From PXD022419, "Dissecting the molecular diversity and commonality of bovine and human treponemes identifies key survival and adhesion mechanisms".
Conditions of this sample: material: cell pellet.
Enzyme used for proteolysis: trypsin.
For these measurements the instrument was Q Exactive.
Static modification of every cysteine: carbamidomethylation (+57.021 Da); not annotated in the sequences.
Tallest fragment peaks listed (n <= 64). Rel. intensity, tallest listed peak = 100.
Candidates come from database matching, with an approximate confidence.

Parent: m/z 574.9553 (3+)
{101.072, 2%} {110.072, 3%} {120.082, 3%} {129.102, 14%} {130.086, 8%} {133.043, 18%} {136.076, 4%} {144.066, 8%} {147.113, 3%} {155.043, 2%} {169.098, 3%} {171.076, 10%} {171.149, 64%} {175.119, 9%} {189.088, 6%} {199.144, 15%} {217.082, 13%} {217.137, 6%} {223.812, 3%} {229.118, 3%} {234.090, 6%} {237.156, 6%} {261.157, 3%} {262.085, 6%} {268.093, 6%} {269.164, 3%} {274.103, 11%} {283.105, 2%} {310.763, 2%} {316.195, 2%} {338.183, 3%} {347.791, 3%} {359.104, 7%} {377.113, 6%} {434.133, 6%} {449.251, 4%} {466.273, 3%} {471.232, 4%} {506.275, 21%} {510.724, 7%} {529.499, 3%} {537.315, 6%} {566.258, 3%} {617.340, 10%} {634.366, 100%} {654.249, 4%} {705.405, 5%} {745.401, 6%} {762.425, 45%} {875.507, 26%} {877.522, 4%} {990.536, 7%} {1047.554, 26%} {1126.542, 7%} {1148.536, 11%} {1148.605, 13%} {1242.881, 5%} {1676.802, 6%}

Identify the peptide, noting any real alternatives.
VVDTCTGDLGAPAYRK
Confidence in the match: 0.99

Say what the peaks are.
129.10	y1-H2O
130.09	y1-NH3
133.04	C(cam) immonium
136.08	Y immonium
147.11	y1
169.10	internal AP
171.15	a2
189.09	internal DT-CO
199.14	b2
217.08	internal DT
229.12	internal DL
234.09	internal TC-CO
262.09	internal TC
269.16	y4++
274.10	internal TGD
359.10	internal DTC-H2O
377.11	internal DTC
434.13	internal CTGD
449.25	y3-NH3
466.27	y3
537.32	y4
617.34	y5-NH3
634.37	y5
705.41	y6
745.40	y7-NH3
762.43	y7
875.51	y8
990.54	y9
1047.55	y10
1148.61	y11

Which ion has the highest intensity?
That peak, m/z 634.366, is y5: the last 5 residues (PAYRK), charge 1+.

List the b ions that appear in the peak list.
b2.

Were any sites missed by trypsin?
1 missed, following R15.

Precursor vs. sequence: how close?
The theoretical m/z is 574.9542, which gives an error of +2.0 ppm.